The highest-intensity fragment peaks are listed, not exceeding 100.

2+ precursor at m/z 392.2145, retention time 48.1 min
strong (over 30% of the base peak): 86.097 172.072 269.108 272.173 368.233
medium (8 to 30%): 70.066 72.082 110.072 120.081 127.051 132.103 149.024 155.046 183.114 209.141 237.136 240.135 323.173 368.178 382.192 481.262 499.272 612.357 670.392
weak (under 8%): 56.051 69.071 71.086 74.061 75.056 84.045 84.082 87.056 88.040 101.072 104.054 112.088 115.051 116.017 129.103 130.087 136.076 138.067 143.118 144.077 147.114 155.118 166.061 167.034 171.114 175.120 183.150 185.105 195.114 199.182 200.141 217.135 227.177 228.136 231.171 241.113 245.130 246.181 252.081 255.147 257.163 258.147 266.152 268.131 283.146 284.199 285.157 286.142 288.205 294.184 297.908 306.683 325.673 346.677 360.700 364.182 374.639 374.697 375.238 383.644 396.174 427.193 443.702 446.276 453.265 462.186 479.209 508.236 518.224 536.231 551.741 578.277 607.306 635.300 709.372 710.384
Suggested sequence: GNLMHVL [95%]
Elemental formula: C34H58N10O9S | Bonds covered: 5 of 6 | Observed mass: 782.414 Da | Peptide ends: one end was not made by the enzyme
Peak labels: [(86.10, "imm L/I"), (172.07, "b2"), (269.11, "internal MH"), (368.23, "y3"), (382.19, "internal LMH"), (72.08, "imm V"), (237.14, "internal HV"), (110.07, "imm H"), (155.05, "b2-NH3"), (368.18, "internal MHV"), (499.27, "y4"), (132.10, "y1"), (209.14, "internal HV-CO"), (481.26, "y4-H2O"), (612.36, "y5"), (536.23, "b5-NH3"), (144.08, "a2"), (709.37, "y6-NH3"), (200.14, "internal NL-CO"), (231.17, "y2"), (268.13, "b3-NH3"), (104.05, "imm M"), (241.11, "internal MH-CO"), (635.30, "b6-NH3"), (257.16, "a3"), (306.68, "y5++"), (285.16, "b3"), (87.06, "imm N"), (228.14, "internal NL")]

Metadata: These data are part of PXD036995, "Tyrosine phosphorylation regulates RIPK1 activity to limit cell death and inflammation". The sample was obtained from Homo sapiens. Experimental condition: strain: HEK293T; material: cells; genotype: overexpression of Flag-tagged human RIPK1; treatment: anti-Flag pull-down of Flag-RIPK1; extract: anti-Flag immunoprecipitate, in-gel tryptic digest. Proteins were subjected to digestion with trypsin. The measurements used Orbitrap Fusion as the mass spectrometer and HCD for fragmentation.